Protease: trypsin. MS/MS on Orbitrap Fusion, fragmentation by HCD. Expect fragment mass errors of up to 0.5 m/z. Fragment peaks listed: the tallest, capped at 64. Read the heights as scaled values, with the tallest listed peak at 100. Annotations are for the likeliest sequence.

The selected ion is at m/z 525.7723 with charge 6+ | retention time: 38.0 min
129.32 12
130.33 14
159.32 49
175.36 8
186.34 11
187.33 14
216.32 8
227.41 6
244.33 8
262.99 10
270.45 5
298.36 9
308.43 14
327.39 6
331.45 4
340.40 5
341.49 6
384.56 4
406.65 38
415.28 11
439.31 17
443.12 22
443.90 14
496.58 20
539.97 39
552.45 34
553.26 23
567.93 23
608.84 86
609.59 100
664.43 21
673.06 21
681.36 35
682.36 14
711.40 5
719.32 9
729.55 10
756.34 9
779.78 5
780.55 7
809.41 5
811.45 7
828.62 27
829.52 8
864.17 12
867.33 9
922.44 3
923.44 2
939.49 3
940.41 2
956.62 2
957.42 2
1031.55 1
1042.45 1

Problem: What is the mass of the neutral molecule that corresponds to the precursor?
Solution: It is 3148.590 Da, since (m/z − 1.00728) × 6 gives that value.

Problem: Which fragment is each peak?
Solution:
- 175.36: y1
- 331.45: y2
- 384.56: y6 2+
- 496.58: y8 2+
- 608.84: y10 2+
- 673.06: y11 2+
- 729.55: y12 2+
- 828.62: y14 2+
- 864.17: y15 2+
- 956.62: y17 2+
- 719.32: y19 3+
- 308.43: b3
- 439.31: b4
- 552.45: b5
- 681.36: b6
- 341.49: b6 2+
- 159.32: immonium W
- 682.36: b6 M+1

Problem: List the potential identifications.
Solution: VAHMIEWQGWGKAPTIQPQHSHEAVRR
P(correct): 0.99

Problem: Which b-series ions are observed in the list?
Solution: b3, b4, b5 and b6.

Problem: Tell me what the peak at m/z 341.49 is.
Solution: The ion observed at m/z 341.49 is b6 2+. It represents the first 6 residues (VAHMIE), charge 2+.

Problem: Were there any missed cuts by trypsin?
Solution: 2, on the C-terminal side of K12 and R26.